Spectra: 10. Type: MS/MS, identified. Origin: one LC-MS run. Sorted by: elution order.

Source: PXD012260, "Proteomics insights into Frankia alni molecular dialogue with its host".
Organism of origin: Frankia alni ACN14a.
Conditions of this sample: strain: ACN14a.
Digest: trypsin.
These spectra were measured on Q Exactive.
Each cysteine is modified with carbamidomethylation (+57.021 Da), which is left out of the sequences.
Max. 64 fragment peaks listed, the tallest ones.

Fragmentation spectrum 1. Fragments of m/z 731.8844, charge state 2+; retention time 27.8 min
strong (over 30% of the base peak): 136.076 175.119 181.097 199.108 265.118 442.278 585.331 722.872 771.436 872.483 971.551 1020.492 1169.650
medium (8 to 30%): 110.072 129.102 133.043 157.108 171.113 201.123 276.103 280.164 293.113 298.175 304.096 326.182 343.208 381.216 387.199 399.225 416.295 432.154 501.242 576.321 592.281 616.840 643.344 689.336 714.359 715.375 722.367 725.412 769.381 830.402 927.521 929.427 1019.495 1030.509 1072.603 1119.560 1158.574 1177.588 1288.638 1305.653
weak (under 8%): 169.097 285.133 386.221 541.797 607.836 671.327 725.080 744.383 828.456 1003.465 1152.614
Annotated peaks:
  416.295 y3+
  771.436 y6+
  386.221 y6++
  872.483 y7+
  971.551 y8+
  1072.603 y9+
  1169.650 y10+
  585.331 y10++
  293.113 b2+
  129.102 y1-H2O+
  576.321 y10-H2O++
  265.118 a2+
  722.872 prec-NH3++
  171.113 internal PT-CO
  181.097 internal PT-H2O
  199.108 internal PT
  201.123 internal TV
  280.164 internal PTV-H2O
  298.175 internal PTV
  399.225 internal PTVT
  136.076 immonium Y
Assignment: YEPTVTPEEIRK isolated at M+1
Certainty: 99%
Other candidates: n/a

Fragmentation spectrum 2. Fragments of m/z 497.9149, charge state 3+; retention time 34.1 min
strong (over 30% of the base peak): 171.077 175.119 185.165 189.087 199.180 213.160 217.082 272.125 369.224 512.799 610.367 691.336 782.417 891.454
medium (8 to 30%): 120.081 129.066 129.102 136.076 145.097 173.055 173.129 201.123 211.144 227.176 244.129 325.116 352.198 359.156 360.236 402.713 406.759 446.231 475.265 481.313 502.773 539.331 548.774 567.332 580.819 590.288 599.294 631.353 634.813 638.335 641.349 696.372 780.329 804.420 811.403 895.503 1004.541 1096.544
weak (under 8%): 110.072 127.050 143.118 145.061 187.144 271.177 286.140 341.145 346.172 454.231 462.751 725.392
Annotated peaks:
  175.119 y1+
  360.236 y3+
  475.265 y4+
  590.288 y5+
  691.336 y6+
  346.172 y6++
  804.420 y7+
  402.713 y7++
  891.454 y8+
  446.231 y8++
  1004.541 y9+
  502.773 y9++
  580.819 y11++
  638.335 y12++
  217.082 b2+
  189.087 a2+
  272.125 internal N(+0.98)GV
  359.156 internal DDK
Assignment: TDN(+0.98)GVLSLTDDKGR
Certainty: 99%
Other candidates: n/a

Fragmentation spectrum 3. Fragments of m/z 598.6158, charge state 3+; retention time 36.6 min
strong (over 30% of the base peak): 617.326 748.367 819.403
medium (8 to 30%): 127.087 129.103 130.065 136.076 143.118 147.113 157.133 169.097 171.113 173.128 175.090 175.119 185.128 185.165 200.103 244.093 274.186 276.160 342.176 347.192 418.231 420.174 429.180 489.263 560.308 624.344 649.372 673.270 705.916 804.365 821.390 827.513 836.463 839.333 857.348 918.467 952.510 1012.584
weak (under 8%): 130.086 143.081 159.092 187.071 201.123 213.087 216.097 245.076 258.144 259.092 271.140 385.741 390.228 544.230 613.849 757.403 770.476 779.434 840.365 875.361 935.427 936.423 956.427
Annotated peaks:
  147.113 y1+
  276.160 y2+
  347.192 y3+
  418.231 y4+
  489.263 y5+
  560.308 y6+
  617.326 y7+
  748.367 y8+
  819.403 y9+
  918.467 y10+
  171.113 b2+
  544.230 b5+
  673.270 b6+
  875.361 b8+
  129.103 y1-H2O+
  130.086 y1-NH3+
  857.348 b8-H2O+
  956.427 b9-H2O+
  143.118 a2+
  258.144 a3+
  143.081 internal AA
  173.128 internal TV-CO
  187.071 internal AD
  200.103 internal GAA
  201.123 internal TV
  245.076 internal DE
  259.092 internal EE
  271.140 internal GAAA
Assignment: VADEEETTVAMGAAAAEK isolated at M+1
Certainty: 99%
Other candidates: n/a

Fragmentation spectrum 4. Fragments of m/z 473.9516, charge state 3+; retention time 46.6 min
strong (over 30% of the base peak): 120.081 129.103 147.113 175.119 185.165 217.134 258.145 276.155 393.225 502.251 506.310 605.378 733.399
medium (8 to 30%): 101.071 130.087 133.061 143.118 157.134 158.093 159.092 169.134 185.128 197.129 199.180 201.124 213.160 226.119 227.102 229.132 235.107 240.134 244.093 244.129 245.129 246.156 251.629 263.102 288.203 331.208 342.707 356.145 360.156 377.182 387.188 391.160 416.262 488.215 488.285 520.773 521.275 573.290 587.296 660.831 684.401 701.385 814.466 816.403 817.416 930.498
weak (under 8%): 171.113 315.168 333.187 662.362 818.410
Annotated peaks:
  175.119 y1+
  246.156 y2+
  393.225 y3+
  506.310 y4+
  605.378 y5+
  701.385 b7+
  814.466 b8+
  158.093 y1-NH3+
  229.132 y2-NH3+
  201.124 a2+
  240.134 internal SGI-H2O
  258.145 internal SGI
  120.081 immonium F
Assignment: IDKVTSGIVLFAR isolated at M+1
Certainty: 99%
Other candidates: n/a

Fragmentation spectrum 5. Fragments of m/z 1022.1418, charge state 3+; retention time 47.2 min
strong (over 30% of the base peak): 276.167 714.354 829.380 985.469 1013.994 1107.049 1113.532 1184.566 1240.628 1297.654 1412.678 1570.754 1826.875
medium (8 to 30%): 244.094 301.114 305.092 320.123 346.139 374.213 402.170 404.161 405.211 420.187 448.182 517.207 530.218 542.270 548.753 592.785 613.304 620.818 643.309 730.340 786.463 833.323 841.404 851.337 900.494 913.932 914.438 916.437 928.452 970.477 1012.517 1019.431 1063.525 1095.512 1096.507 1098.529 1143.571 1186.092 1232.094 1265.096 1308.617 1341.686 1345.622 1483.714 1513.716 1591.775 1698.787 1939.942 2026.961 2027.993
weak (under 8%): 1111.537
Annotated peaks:
  276.167 y2+
  405.211 y3+
  542.270 y4+
  613.304 y5+
  714.354 y6+
  829.380 y7+
  928.452 y8+
  985.469 y9+
  1113.532 y10+
  1184.566 y11+
  592.785 y11++
  1297.654 y12+
  1412.678 y13+
  1483.714 y14+
  1570.754 y15+
  1698.787 y16+
  1826.875 y18+
  913.932 y18++
  1939.942 y19+
  970.477 y19++
  2026.961 y20+
  1013.994 y20++
  1063.525 y21++
  1107.049 y22++
  1265.096 y25++
  1308.617 y26++
  320.123 b3+
  448.182 b5+
  851.337 b9+
  1095.512 y10-H2O+
  1096.507 y10-NH3+
  548.753 y10-NH3++
  841.404 y16-NH3++
  1098.529 y22-NH3++
  517.207 b6-H2O+
  833.323 b9-H2O+
  1019.431 b11-H2O+
  420.187 a5+
  244.094 internal DGA
  305.092 internal SCG
  404.161 internal SCGV
  914.438 y18++ M+1
Assignment: GFDGASCGVSVSIGAQSADIAQGVDTAHETR isolated at M+1
Certainty: 99%
Other candidates: n/a

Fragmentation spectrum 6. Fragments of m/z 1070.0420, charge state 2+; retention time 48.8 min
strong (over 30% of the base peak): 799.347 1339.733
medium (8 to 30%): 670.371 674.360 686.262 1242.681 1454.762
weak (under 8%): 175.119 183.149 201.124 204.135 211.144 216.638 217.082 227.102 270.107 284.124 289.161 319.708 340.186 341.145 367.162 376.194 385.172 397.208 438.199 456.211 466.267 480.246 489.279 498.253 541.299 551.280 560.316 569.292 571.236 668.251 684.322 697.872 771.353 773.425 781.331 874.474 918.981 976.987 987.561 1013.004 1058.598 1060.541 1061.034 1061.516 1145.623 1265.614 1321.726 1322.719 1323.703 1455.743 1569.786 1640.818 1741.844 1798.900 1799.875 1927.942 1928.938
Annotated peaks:
  175.119 y1+
  289.161 y2+
  376.194 y3+
  489.279 y4+
  560.316 y5+
  674.360 y6+
  773.425 y7+
  874.474 y8+
  987.561 y9+
  1058.598 y10+
  1145.623 y11+
  1242.681 y12+
  1339.733 y13+
  670.371 y13++
  1454.762 y14+
  1569.786 y15+
  1640.818 y16+
  1798.900 y18+
  1927.942 y19+
  1013.004 y20++
  211.144 b2+
  340.186 b3+
  397.208 b4+
  498.253 b5+
  569.292 b6+
  684.322 b7+
  799.347 b8+
  1321.726 y13-H2O+
  1322.719 y13-NH3+
  480.246 b5-H2O+
  551.280 b6-H2O+
  781.331 b8-H2O+
  183.149 a2+
  541.299 a6+
  771.353 a8+
  1060.541 prec-H2O++
  1061.034 prec-NH3++
  201.124 internal TV
  227.102 internal PE
  284.124 internal PEG
  385.172 internal PEGT
  456.211 internal PEGTA
  466.267 internal PPSAL
  571.236 internal PEGTAD
  1928.938 y19+ M+1
Assignment: LPEGTADDPPSALTVNALSNR isolated at M+1
Certainty: 99%
Other candidates: n/a

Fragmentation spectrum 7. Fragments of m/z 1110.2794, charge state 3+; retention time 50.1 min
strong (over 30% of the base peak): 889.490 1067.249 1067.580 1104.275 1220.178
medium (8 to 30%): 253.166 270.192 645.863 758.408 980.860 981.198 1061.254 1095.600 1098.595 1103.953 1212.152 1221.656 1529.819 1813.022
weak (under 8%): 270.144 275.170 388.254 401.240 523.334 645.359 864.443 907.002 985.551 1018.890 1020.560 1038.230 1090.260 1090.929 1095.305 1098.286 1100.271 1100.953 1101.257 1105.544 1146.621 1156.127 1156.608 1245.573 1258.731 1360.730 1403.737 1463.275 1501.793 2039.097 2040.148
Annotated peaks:
  275.170 y3+
  388.254 y4+
  864.443 y8+
  1813.022 y17+
  2039.097 y19+
  1146.621 y21++
  1220.178 y22++
  1529.819 y29++
  270.192 b2+
  523.334 b5+
  889.490 b9+
  645.359 b12++
  758.408 b14++
  907.002 b17++
  253.166 b2-NH3+
  1103.953 prec-H2O+++
  1104.275 prec-NH3+++
  645.863 b12++ M+1
Assignment: IRGPVPGPDFPRPEPISRPAITLPSYELGAK isolated at M+1
Certainty: 90%
Other candidates: n/a

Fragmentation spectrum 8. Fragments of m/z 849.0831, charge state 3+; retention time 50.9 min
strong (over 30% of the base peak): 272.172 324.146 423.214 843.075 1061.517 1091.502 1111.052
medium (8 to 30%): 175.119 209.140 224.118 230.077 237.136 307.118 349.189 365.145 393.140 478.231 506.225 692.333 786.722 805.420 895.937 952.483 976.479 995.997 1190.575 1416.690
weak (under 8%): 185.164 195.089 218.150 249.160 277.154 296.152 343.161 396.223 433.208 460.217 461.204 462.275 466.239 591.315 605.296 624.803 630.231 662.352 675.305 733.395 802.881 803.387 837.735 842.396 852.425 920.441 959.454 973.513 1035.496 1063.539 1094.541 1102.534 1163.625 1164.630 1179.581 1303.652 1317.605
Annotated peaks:
  175.119 y1+
  466.239 y3+
  692.333 y5+
  805.420 y6+
  920.441 y7+
  624.803 y10++
  802.881 y13++
  852.425 y14++
  895.937 y15++
  952.483 y16++
  995.997 y17++
  1061.517 y18++
  1111.052 y19++
  1179.581 y20++
  786.722 y20+++
  324.146 b2+
  423.214 b3+
  675.305 y5-NH3+
  1102.534 y19-NH3++
  296.152 a2+
  843.075 prec-NH3+++
  209.140 internal HV-CO
  237.136 internal HV
  803.387 y13++ M+1
Assignment: WHVMSLSVLNEGRDDLPEQYR isolated at M+1
Certainty: 99%
Other candidates: n/a

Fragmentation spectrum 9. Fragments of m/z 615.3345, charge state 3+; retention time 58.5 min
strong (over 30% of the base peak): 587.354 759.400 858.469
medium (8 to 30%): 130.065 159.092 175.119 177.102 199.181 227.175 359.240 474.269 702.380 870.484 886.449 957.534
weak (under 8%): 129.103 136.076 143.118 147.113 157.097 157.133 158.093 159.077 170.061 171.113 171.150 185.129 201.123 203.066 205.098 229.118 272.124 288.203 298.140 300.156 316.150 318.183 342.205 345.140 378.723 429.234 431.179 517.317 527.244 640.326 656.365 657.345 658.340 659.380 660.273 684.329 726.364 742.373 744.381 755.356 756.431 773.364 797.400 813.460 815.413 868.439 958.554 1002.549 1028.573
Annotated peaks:
  175.119 y1+
  288.203 y2+
  359.240 y3+
  474.269 y4+
  587.354 y5+
  702.380 y6+
  759.400 y7+
  858.469 y8+
  957.534 y9+
  1028.573 y10+
  227.175 b2+
  342.205 b3+
  429.234 b4+
  657.345 b6+
  744.381 b7+
  815.413 b8+
  886.449 b9+
  158.093 y1-NH3+
  742.373 y7-NH3+
  726.364 b7-H2O+
  797.400 b8-H2O+
  868.439 b9-H2O+
  199.181 a2+
  129.103 internal VG-CO
  143.118 internal AV-CO
  157.097 internal VG
  157.133 internal AL-CO
  159.077 internal SA
  171.113 internal AV
  185.129 internal AL
  201.123 internal SL
  203.066 internal DS
  229.118 internal LD
  272.124 internal VGD
  298.140 internal LDS-H2O
  300.156 internal LDA
  316.150 internal LDS
  345.140 internal DSAA
  431.179 internal DSLD
Assignment: LLDSLDSAAVVGDLDALR isolated at M+1
Certainty: 99%
Other candidates: n/a

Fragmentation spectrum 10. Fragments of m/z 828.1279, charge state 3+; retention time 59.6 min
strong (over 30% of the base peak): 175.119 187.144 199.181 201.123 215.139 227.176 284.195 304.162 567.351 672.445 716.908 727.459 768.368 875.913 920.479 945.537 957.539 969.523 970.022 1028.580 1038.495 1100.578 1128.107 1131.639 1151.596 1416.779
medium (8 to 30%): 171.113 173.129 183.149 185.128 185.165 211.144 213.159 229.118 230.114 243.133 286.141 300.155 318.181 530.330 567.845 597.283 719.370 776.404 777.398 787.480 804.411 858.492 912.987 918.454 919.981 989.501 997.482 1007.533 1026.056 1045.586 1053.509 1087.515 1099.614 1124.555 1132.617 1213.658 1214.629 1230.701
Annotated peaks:
  175.119 y1+
  672.445 y6+
  787.480 y7+
  858.492 y8+
  945.537 y9+
  1131.639 y11+
  1230.701 y12+
  1416.779 y14+
  919.981 y18++
  969.523 y19++
  1026.056 y20++
  1099.614 y21++
  1128.107 y22++
  227.176 b2+
  284.195 b3+
  1213.658 y12-NH3+
  199.181 a2+
  286.141 internal GLD
  318.181 internal LGF
  920.479 y18++ M+1
  970.022 y19++ M+1
Assignment: LLGFLVGLDHGEVSVSADTLALVR isolated at M+1
Certainty: 99%
Other candidates: n/a